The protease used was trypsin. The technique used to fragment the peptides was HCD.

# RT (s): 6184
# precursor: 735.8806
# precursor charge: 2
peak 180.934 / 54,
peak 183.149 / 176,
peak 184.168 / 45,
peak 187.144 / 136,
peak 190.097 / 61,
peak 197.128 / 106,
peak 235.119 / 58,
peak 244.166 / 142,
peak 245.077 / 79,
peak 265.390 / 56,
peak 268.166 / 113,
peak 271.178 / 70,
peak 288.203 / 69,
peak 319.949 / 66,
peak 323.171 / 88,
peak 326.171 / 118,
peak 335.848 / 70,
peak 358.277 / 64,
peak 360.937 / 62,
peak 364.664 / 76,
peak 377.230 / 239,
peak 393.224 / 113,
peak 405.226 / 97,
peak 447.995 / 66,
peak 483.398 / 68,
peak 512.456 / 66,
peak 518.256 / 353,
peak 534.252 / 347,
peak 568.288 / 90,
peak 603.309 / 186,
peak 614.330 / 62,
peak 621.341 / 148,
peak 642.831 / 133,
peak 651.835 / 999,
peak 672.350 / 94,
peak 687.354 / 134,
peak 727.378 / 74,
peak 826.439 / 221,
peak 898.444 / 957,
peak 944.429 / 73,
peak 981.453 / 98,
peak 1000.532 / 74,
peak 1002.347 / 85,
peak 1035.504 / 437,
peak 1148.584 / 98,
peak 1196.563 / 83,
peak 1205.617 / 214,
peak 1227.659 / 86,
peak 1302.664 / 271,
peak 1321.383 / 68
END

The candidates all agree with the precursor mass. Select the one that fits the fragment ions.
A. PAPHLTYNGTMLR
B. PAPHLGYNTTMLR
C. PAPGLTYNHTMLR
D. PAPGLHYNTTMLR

The answer is PAPGLHYNTTMLR, option D.

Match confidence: 99%
Interpreted peaks: int(PGL) (268.166) | y2-NH3 (271.178) | y2 (288.203) | b4 (323.171) | int(PGLH) (405.226) | y8++ (518.256) | int(PGLHY) (568.288) | y10++ (603.309) | y5 (621.341) | y11-H2O++ (642.831) | y11++ (651.835) | y12++ (687.354) | y7 (898.444) | y8 (1035.504) | y9 (1148.584) | y10 (1205.617) | y11 (1302.664)